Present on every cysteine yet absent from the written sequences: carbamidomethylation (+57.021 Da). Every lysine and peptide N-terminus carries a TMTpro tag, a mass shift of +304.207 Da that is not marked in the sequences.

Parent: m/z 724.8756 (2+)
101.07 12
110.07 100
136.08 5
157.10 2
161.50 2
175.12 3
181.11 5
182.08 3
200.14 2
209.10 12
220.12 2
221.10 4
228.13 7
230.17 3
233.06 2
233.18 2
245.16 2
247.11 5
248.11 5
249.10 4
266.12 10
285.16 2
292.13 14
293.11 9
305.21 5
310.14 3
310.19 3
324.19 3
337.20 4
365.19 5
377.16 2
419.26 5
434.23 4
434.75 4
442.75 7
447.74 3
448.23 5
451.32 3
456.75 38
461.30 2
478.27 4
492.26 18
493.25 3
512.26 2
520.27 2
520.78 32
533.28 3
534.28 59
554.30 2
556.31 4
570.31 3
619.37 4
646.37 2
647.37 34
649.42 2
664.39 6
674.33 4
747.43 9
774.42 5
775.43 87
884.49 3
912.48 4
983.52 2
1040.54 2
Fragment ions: 182.08 is y1 +Y, 310.14 is y2 +Q, 674.33 is y6, 419.26 is b1 +N, 534.28 is b2 +D, 647.37 is b3 +I, 775.43 is b4 +Q, 912.48 is b5 +H, 456.75 is b5^2, 983.52 is b6 +A, 492.26 is b6^2, 1040.54 is b7 +G, 520.78 is b7^2, 570.31 is b8^2 +V, 292.13 is y2-18, 293.11 is y2-17, 447.74 is b5-18^2, 448.23 is b5-17^2, 512.26 is b7-17^2, 619.37 is a3, 747.43 is a4, 884.49 is a5, 157.10 is internal-GV, 181.11 is internal-HA-28, 200.14 is internal-VQ-28, 209.10 is internal-HA, 228.13 is internal-VQ, 266.12 is internal-QH, 285.16 is internal-GVQ, 365.19 is internal-HAGV, 101.07 is imm(Q), 110.07 is imm(H), 136.08 is imm(Y), 305.21 is whole tag
Interpretation: NDIQHAGVQY (prob. 0.99)
Chemical formula: C57[13C]7H98N16[15N]2O20 | Theoretical neutral mass: 1447.7380 Da | Precursor mass error: -1.0 ppm | Matched intensity: 84% | Bonds covered: 9 of 9 | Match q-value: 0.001 | Order not shown by the fragments: none

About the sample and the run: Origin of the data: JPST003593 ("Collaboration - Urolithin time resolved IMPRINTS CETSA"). Sample source (organism): Homo sapiens. HEK293 cells treated, heat-challenged (IMPRINTS-CETSA), soluble proteins digested, TMT16-labelled, pooled and fractionated offline; fractions analysed by LC-MS/MS on a Q Exactive. Conditions of this sample: strain: HEK293; material: cells; fraction: 2. Proteins were cut into peptides with trypsin. Measured on Q Exactive (HCD).